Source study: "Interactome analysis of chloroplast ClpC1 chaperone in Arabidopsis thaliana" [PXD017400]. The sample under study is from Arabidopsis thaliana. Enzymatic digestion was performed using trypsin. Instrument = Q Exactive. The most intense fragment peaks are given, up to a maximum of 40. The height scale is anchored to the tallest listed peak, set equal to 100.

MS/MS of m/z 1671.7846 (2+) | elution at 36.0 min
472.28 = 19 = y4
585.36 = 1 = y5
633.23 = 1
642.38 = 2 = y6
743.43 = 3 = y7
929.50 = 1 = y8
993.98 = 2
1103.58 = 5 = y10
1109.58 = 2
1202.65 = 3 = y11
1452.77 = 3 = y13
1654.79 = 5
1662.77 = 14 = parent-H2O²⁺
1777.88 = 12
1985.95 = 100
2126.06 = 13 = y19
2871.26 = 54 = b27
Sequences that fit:
- AESETGEEGPMVTESDIQHIVSSWTGIPVEK (fairly confident)
Modified residues: none; Formula: C143H224N36O54S; Error: -1.9 ppm; Matched intensity: 49%; Cleavages seen: 9 of 30; Source protein: Chaperone protein ClpC1, chloroplastic (CLPC1, Q9FI56); Location: 560-590; Species: Arabidopsis thaliana; Neutral mass: 3341.555 Da; Residues the ladder does not order: A1-V12, T13-Q18, H19-I20, P28-K31